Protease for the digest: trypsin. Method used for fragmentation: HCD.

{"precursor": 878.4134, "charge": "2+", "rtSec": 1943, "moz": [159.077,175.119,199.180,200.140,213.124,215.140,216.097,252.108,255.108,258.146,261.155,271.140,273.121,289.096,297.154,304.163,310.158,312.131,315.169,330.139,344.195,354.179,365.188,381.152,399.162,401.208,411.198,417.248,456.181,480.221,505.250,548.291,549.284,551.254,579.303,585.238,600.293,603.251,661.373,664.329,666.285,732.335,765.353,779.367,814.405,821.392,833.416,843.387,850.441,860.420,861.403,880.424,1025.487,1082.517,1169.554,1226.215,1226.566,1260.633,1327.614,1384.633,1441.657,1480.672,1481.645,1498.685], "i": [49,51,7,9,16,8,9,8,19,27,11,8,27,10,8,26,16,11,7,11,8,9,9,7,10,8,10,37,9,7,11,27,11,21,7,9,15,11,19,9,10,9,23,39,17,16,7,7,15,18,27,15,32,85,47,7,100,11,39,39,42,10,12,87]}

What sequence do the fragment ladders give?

Neutral mass 1754.812 Da (precursor m/z 878.4134, 2+).

y series, C-terminal residue first, counted from water plus a proton (19.018):
y1 175.119: +156.101 = R
y2 304.163: +129.044 = E
y3 417.248: +113.085 = L/I
y4 548.291: +131.043 = M
y5 661.373: +113.082 = L/I
y6 821.392: +160.019 = C(+57.02)
y8 1025.487: +204.095 = maybe F + G; order not shown
y9 1082.517: +57.030 = G
y10 1169.554: +87.037 = S
y11 1226.566: +57.012 = G
y12 1327.614: +101.048 = T
y13 1384.633: +57.019 = G
y14 1441.657: +57.024 = G
y15 1498.685: +57.028 = G
Step from the last y ion to MH+: 257.13 = maybe A + W, or E + K, or R + T; order not shown

Reading from the N-terminal end, the b series starts at a proton (1.007):
b2 159.077: +158.070 = maybe A + S, or G + T; order not shown
b3 258.146: +99.069 = V
b4 315.169: +57.023 = G

Partial sequence: <158.070>VGGGTGSG<204.095>C[Carbamidomethyl]LMLER. L is written for L/I.

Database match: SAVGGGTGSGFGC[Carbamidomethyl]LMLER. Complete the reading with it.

158.070: SA, 158.069 by calculation
204.095: FG, 204.090 by calculation
Its calculated mass is 1754.808 Da, and the precursor gives 1754.812.

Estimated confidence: 99%
Ions assigned: 159.077 b_2; 175.119 y_1; 216.097 int(GGT); 258.146 b_3; 271.140 int(VGGG); 273.121 int(GGGT); 297.154 b_4-18; 304.163 y_2; 315.169 b_4; 354.179 b_5-18; 411.198 b_6-18; 417.248 y_3; 548.291 y_4; 661.373 y_5; 821.392 y_6; 860.420 y_7-18; 861.403 y_7-17; 1025.487 y_8; 1082.517 y_9; 1169.554 y_10; 1226.566 y_11; 1327.614 y_12; 1384.633 y_13; 1441.657 y_14; 1480.672 y_15-18; 1481.645 y_15-17; 1498.685 y_15